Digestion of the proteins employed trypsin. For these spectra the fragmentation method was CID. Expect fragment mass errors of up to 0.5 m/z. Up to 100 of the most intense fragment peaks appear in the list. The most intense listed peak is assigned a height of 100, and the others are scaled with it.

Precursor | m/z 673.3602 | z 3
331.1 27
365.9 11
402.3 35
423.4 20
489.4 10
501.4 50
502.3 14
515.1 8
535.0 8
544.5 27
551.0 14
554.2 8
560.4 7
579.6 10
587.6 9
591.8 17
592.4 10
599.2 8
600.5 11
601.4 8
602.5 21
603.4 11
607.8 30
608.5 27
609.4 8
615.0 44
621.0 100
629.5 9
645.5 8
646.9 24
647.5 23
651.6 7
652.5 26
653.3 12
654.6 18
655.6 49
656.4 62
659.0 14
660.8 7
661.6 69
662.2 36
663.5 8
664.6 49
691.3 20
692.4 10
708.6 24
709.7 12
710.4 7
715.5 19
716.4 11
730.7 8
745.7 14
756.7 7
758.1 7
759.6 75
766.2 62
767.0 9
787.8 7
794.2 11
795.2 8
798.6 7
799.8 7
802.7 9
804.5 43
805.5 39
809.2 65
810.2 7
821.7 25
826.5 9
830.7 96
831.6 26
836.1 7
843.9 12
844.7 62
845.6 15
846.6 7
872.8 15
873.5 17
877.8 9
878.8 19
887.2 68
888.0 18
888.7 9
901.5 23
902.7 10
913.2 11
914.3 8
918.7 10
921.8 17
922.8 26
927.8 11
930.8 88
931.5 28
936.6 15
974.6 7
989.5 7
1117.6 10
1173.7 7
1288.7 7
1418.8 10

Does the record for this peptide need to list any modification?
None to report.

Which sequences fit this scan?
GTSLEDAKELEDKLTAAVK
Assignment confidence: firm

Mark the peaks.
365.9: y7++, 423.4: y8++, 489.4: y5+, 544.5: y10++ or b15+++, 554.2: y15+++, 587.6: b11++, 591.8: y16+++ or b17+++, 602.5: y6+, 621.0: y17+++, 654.6: y18+++, 708.6: y13++, 730.7: y7+, 766.2: y14++, 830.7: y15++, 887.2: y16++ or b17++, 930.8: y17++, 936.6: b18++, 974.6: y9+, 1173.7: b11+, 1288.7: b12+

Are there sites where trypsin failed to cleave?
Yes, 2; the enzyme did not cut after K8 and K13.

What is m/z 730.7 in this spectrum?
Identity of m/z 730.7: y7+ - the last 7 residues (KLTAAVK), charge 1+.

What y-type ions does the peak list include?
y5, y6, y7, y8, y9, y13, y14, y15, y17 and y18.